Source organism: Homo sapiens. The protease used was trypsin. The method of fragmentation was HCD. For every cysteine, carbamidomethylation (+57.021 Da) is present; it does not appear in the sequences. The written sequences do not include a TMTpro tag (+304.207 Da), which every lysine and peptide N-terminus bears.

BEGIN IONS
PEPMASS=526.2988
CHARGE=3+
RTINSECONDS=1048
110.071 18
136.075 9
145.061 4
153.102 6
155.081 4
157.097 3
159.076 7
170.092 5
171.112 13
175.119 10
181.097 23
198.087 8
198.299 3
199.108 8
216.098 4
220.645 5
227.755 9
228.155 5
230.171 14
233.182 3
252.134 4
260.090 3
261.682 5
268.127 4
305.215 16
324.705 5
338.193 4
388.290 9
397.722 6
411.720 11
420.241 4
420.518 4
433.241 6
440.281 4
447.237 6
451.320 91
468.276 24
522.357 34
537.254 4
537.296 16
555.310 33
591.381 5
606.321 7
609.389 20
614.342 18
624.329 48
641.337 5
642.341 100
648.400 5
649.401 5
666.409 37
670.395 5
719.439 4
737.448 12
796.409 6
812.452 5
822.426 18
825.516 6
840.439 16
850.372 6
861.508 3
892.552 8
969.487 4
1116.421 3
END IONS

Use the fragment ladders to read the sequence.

For precursor m/z 526.2988 and charge 3+: neutral mass 1575.875 Da.

From the C-terminus, the y series, with water plus one proton (19.018) as its origin:
y1 451.320: +432.302 = K(+304.21)
y2 522.357: +71.037 = A
y3 609.389: +87.032 = S
y4 666.409: +57.020 = G
y5 737.448: +71.039 = A
MH+ - last y ion: 839.43 = an unresolved gap

b ions: N-terminus first, starting mass one proton (1.007):
b1 468.276: +467.269 = Y with the terminal +304.21
b2 555.310: +87.034 = S
b3 642.341: +87.031 = S
b5 840.439: +198.098 = a gap that may be P + T (this step gives no order)

These singly charged ions give only part of the sequence: YSS(198.098 Da)AGSAK.

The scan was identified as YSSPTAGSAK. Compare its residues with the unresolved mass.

PT weighs 198.100, for the gap of 198.098.
Total: 1575.875 Da calculated, 1575.875 Da from the precursor.

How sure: almost certain
Marked peaks:
y_1 +K	451.320
y_2 +A	522.357
y_2²⁺	261.682
y_3 +S	609.389
y_4 +G	666.409
y_5 +A	737.448
b_1 +Y	468.276
b_2 +S	555.310
b_3 +S	642.341
b_5 +PT	840.439
y_3-H2O	591.381
y_4-H2O	648.400
y_4-H2O²⁺	324.705
y_5-H2O	719.439
b_2-H2O	537.296
b_3-H2O	624.329
b_5-H2O	822.426
a_1	440.281
a_3	614.342
a_5	812.452
internal GS	145.061
internal SA	159.076
internal PT-CO	171.112
internal PT-H2O	181.097
internal AGS-H2O	198.087
internal PT	199.108
internal AGS	216.098
Imm-Y	136.075
tag ion	305.215